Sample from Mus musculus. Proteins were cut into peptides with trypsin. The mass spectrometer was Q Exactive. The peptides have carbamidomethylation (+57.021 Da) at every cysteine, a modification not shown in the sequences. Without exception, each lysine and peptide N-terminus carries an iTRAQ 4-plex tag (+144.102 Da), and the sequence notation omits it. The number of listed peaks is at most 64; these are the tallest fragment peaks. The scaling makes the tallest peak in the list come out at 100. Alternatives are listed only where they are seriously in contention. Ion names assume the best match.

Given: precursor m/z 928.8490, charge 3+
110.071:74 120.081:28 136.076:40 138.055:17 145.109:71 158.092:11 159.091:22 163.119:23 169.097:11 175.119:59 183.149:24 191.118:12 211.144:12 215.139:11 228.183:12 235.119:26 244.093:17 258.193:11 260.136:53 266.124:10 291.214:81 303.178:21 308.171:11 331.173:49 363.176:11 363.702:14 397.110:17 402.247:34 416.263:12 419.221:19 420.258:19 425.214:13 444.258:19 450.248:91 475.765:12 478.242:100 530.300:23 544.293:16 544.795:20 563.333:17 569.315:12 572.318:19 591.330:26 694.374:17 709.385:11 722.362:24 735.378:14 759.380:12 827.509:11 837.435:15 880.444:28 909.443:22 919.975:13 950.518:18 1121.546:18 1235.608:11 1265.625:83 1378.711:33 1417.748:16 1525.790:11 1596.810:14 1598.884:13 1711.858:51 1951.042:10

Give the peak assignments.
- 175.12: y1 +R
- 303.18: y2 +Q
- 402.25: y3 +V
- 530.30: y4 +Q
- 827.51: y7 +ILA
- 1598.88: y15
- 444.26: b3 +AEV
- 572.32: b4 +Q
- 837.44: b6 +HQ
- 419.22: b6^2
- 950.52: b7 +L
- 475.77: b7^2
- 544.29: b8^2 +H
- 158.09: y1-17
- 416.26: a3
- 308.17: int HVA
- 110.07: Imm-H
- 145.11: whole tag
- 544.80: b8^2 iso1

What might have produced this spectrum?
AEVQHQLHVAVGSLQESILAQVQR
Posterior probability: 99%